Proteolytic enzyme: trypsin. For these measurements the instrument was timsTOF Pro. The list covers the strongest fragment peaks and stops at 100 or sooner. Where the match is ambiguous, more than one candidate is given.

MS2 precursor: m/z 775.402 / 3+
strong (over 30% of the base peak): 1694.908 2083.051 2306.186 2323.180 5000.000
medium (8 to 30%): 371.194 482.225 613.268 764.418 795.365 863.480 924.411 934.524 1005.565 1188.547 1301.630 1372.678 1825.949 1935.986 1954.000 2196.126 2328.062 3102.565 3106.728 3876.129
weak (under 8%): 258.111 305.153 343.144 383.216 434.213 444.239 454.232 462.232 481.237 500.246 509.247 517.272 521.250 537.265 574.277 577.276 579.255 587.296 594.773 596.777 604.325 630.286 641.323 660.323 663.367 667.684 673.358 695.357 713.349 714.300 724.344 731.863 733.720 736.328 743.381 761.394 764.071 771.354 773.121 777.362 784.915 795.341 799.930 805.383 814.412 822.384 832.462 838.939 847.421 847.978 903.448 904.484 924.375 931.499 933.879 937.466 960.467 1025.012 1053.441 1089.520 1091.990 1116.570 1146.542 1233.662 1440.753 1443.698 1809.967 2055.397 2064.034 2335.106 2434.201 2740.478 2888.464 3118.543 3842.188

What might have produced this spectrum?
QLEQMPGVAHDLAAVTSNTLTK, 99%

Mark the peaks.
{"258.111": "internal EQ", "371.194": "b3", "481.237": "b4-H2O", "482.225": "b4-NH3", "537.265": "b10-H2O++", "577.276": "internal PGVAHD", "594.773": "b11-H2O++", "613.268": "b5-NH3", "630.286": "b5", "660.323": "b12++", "663.367": "y6", "764.418": "y7", "838.939": "y17-H2O++", "863.480": "y8", "904.484": "y18-H2O++", "934.524": "y9", "1005.565": "y10", "1188.547": "b11-H2O", "1233.662": "y12", "1301.630": "b12-H2O", "1372.678": "b13-H2O", "1443.698": "b14-H2O", "1694.908": "y17", "1825.949": "y18", "1935.986": "y19-H2O", "1954.000": "y19", "2083.051": "y20", "2196.126": "y21"}

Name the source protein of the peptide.
Uncharacterized protein (XAT740_LOCUS33935, A0A815KL79, Adineta ricciae), residues 94 to 115.